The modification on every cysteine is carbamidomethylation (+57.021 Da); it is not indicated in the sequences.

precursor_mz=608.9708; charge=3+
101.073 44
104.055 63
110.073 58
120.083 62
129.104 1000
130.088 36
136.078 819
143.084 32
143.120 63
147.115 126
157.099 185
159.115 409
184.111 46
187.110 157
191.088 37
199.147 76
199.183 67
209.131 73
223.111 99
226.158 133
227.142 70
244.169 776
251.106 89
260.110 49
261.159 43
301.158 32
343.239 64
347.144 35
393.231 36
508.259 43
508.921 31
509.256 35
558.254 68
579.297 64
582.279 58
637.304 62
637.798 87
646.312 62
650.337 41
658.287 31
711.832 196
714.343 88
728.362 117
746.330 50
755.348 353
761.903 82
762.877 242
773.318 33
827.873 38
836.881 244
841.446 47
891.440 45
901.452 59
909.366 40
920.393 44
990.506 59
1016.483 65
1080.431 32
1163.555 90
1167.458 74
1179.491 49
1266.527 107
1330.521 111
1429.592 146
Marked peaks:
147.12	y1 +K
261.16	y2 +N
558.25	y4 +CH
728.36	y6 +GI
841.45	y7 +L
762.88	y13 2+
508.92	y13 3+
187.11	b2 +SV
301.16	b3 +N
129.10	y1-H2O
130.09	y1-NH3
159.12	a2
110.07	immonium H
509.26	y13 3+ 13C
Sequence: SVNPPDSTWLGICHNK
Confidence: 0.99
Mass error: +15.4 ppm | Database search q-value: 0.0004 | From protein: UPF0637 protein CNY62_02315 (CNY62_02315, A0A1D2LTP5) | Location: 64-79 | Protein's organism: Brochothrix thermosphacta | Measured neutral mass: 1823.891 Da | Residues the ladder does not order: S1-V2, P4-W9, G11-I12, C13-H14

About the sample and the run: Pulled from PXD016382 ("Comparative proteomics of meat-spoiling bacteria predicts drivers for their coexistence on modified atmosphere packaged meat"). Experimental condition: material: bacterial cells; medium: meat simulation medium; time: exponential growth phase. Proteins were digested with trypsin. Spectra were recorded on Q Exactive HF-X using HCD fragmentation.